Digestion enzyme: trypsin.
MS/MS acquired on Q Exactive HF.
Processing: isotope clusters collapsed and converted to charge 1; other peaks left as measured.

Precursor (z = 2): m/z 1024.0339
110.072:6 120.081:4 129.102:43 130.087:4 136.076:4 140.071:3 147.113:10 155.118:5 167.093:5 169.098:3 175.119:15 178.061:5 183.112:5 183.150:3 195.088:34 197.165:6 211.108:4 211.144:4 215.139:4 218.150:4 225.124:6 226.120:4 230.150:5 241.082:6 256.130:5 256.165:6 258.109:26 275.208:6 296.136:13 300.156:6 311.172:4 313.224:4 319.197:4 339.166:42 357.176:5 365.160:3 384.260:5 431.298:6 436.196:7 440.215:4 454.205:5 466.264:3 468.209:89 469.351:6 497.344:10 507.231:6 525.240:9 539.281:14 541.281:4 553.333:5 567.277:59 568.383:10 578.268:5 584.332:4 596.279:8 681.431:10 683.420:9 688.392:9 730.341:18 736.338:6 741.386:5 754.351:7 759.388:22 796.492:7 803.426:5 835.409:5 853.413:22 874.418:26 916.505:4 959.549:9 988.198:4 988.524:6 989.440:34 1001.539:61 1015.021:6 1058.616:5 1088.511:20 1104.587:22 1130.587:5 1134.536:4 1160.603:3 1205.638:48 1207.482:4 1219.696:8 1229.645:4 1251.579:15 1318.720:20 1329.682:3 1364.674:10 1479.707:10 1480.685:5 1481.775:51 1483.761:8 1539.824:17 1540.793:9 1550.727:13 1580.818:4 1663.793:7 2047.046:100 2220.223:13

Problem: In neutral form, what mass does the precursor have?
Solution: It is 2046.053 Da, since (m/z − 1.00728) × 2 gives that value.

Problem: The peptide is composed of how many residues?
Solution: 19 residues long.

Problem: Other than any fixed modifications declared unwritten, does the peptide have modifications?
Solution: Yes. To be listed: deamidation on N11.

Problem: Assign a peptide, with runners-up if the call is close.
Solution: KLAALADLYVN[Deamidated]DAFGTAHR
Certainty: confident, 99%

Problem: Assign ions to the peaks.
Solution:
  175.119 y1
  541.281 y5
  759.388 y7
  874.418 y8
  989.440 y9
  1088.511 y10
  1251.579 y11
  1364.674 y12
  1479.707 y13
  1550.727 y14
  1663.793 y15
  313.224 b3
  384.260 b4
  497.344 b5
  568.383 b6
  683.420 b7
  796.492 b8
  959.549 b9
  1058.616 b10
  741.386 y7-H2O
  469.351 a5
  1015.021 precursor-H2O^2
  256.165 int LAA
  300.156 int LAD
  110.072 H immonium
  120.081 F immonium
  136.076 Y immonium

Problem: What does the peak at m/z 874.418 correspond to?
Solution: m/z 874.418 represents y8, namely the last 8 residues (DAFGTAHR), charge 1+.

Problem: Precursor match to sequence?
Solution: That is an error of -0.1 ppm, since the calculated m/z is 1024.0340.